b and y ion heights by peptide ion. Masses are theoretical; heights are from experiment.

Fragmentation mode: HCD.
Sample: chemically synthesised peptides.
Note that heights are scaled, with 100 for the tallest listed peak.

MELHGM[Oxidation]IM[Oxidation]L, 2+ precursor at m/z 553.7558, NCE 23
132.10 6 y1
261.09 8 b2
279.14 28 y2
358.15 1 b6^2
374.17 2 b3
392.22 6 y3
414.69 20 b7^2
488.21 100 b8^2
511.23 5 b4
596.28 2 y5
715.29 15 b6
733.34 3 y6
828.37 45 b7
846.42 7 y7
975.41 18 b8

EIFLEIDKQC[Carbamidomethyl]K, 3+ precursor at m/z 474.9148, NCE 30
147.11 8 y1
243.13 27 b2
282.15 6 y4^2
307.14 9 y2
339.67 3 y5^2
390.20 13 b3
396.21 22 y6^2
435.20 7 y3
460.73 72 y7^2
503.29 1 b4
517.27 96 y8^2
563.30 18 y4
590.81 100 y9^2
678.32 37 y5
791.41 37 y6
920.45 42 y7
1033.53 6 y8

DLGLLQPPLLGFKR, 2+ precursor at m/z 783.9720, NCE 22
175.12 3 y1
286.14 11 b3
399.22 27 b4
464.29 4 y8^2
507.30 3 y4
512.31 29 b5
528.32 3 y9^2
584.86 8 y10^2
620.39 2 y5
640.37 33 b6
669.92 9 y12^2
726.46 14 y13^2
737.42 2 b7
830.52 3 y7
927.58 100 y8
1055.64 25 y9
1168.72 10 y10

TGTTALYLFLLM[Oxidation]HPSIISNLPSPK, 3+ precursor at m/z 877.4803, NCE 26
159.08 5 b2
244.17 10 y2
260.12 12 b3
428.25 14 y4
432.21 20 b5
545.29 20 b6
576.83 5 y11^2
645.36 8 y12^2
708.36 8 b7
718.88 15 y13^2
742.41 10 y7
775.42 24 y14^2
821.44 5 b8
831.97 24 y15^2
855.49 5 y8
905.50 58 y16^2
962.04 61 y17^2
1043.57 100 y18^2
1100.12 61 y19^2
1135.63 31 y20^2
1152.66 54 y11
1186.16 17 y21^2
1289.72 8 y12

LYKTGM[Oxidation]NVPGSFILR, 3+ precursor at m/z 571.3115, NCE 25
277.15 6 b2
395.23 39 y7^2
405.25 1 b3
412.70 11 b7^2
462.24 15 b8^2
548.36 2 y4
635.39 2 y5
692.41 6 y6
710.35 2 b6
718.39 6 y13^2
789.46 100 y7
799.92 3 y14^2
824.40 12 b7
923.47 7 b8

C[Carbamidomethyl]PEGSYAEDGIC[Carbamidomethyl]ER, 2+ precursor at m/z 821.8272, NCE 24
175.12 8 y1
258.09 26 b2
304.16 7 y2
387.13 64 b3
444.15 23 b4
464.19 51 y3
531.19 32 b5
634.30 63 y5
693.29 23 y12^2
694.25 20 b6
741.81 57 y13^2
749.32 57 y6
765.29 21 b7
878.37 62 y7
894.33 22 b8
949.40 100 y8
1009.36 24 b9
1112.47 54 y9
1179.46 17 b11
1199.50 37 y10
1256.52 77 y11
1385.56 17 y12

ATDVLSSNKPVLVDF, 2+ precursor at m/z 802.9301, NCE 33
166.09 38 y1
173.09 13 b2
281.11 64 y2
288.12 100 b3
380.18 7 y3
387.19 61 b4
458.74 2 b9^2
493.27 4 y4
500.27 21 b5
507.27 4 b10^2
556.80 4 b11^2
587.30 8 b6
613.34 22 b12^2
674.34 2 b7
689.39 23 y6
788.38 3 b8
817.48 6 y7
916.47 9 b9
931.52 4 y8
1013.53 3 b10
1018.56 10 y9
1105.59 25 y10
1112.59 23 b11
1218.67 14 y11
1225.68 22 b12
1317.74 2 y12
1324.75 6 b13
1432.77 2 y13
1439.77 3 b14

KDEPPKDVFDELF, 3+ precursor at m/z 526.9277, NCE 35
166.09 100 y1
244.13 8 b2
279.17 7 y2
373.17 21 b3
405.70 2 b7^2
455.24 4 b8^2
470.22 5 b4
528.77 5 b9^2
567.28 3 b5
586.29 15 b10^2
650.81 7 b11^2
695.37 3 b6
707.35 2 b12^2
810.40 5 b7
909.47 5 b8
1056.54 2 b9
1171.56 2 b10
1300.61 3 b11

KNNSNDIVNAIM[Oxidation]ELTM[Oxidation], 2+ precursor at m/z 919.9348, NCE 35
166.05 68 y1
267.10 100 y2
357.19 3 b3
380.18 12 y3
443.22 2 b8^2
500.25 8 b9^2
509.23 4 y4
535.76 20 b10^2
558.26 6 b5
592.31 3 b11^2
656.26 10 y5
665.82 2 b12^2
673.29 18 b6
730.35 3 b13^2
769.35 9 y6
786.37 20 b7
885.44 22 b8
954.43 4 y8
999.49 10 b9
1053.50 6 y9
1070.52 21 b10
1166.58 6 y10
1183.61 19 b11

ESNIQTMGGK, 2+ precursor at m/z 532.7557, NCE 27
147.11 11 y1
217.08 15 b2
261.16 35 y3
331.12 16 b3
392.20 25 y4
493.24 72 y5
621.30 100 y6
734.39 31 y7
848.43 22 y8

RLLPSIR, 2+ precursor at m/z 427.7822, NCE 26
175.12 100 y1
240.67 2 b4^2
270.19 6 b2
284.18 2 b5^2
288.20 3 y2
383.28 28 b3
472.29 33 y4
480.33 2 b4
567.36 48 b5
585.37 29 y5
680.45 51 b6
698.46 43 y6

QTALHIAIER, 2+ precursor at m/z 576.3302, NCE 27
175.12 41 y1
230.11 27 b2
301.15 16 b3
304.16 12 y2
369.72 38 y6^2
414.23 8 b4
417.25 18 y3
426.26 12 y7^2
461.78 33 y8^2
488.28 65 y4
489.27 14 b9^2
512.30 25 y9^2
551.29 6 b5
601.37 71 y5
664.38 9 b6
738.43 100 y6
851.51 36 y7
922.55 52 y8
977.54 8 b9

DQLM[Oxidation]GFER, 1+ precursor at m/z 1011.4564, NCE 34
175.12 100 y1
244.09 57 b2
304.16 10 y2
357.18 33 b3
451.23 7 y3
504.21 5 b4
508.25 38 y4
896.43 36 y7

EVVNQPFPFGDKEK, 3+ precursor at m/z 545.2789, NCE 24
147.11 1 y1
229.12 14 b2
288.65 2 y5^2
404.25 3 y3
410.71 30 y7^2
442.23 2 b4
484.25 9 y8^2
532.77 100 y9^2
570.29 19 b5
576.30 7 y5
596.80 14 y10^2
653.82 94 y11^2
667.34 9 b6
703.36 78 y12^2
723.37 9 y6
752.89 3 y13^2
814.41 3 b7
820.42 83 y7
967.49 4 y8
1064.54 26 y9